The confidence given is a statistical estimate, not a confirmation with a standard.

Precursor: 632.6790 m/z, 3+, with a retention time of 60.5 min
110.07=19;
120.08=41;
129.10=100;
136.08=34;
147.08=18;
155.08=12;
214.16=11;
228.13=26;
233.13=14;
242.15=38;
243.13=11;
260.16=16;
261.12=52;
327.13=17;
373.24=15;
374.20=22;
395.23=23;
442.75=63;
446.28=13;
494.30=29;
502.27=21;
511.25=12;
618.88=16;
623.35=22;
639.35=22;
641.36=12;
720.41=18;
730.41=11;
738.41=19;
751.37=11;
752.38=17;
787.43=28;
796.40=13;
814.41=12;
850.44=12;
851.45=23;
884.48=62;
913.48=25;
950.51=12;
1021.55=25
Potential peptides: {"INYQPPTVVPGGDLAKVQ": "90%"}
Mods: none
Molecular formula: C86H138N22O26
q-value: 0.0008
Observed mass: 1895.015 Da
Peak annotations: immonium Y (136.08); y1 (147.08); b2 (228.13); int. PGGD (327.13); int. PPTV (395.23); y9^2+ (442.75); int. PPTVV (494.30); int. PGGDLA (511.25); y7 (730.41); y8 (787.43); b7-H2O (796.40); b7 (814.41); y9 (884.48); b8 (913.48)

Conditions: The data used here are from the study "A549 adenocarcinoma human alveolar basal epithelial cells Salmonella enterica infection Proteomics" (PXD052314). Species in the dataset: Escherichia coli and Homo sapiens. Conditions of this sample: strain: A549; material: cells. No protease step here; the peptides were measured undigested. Instrument: Orbitrap Exploris 480, HCD.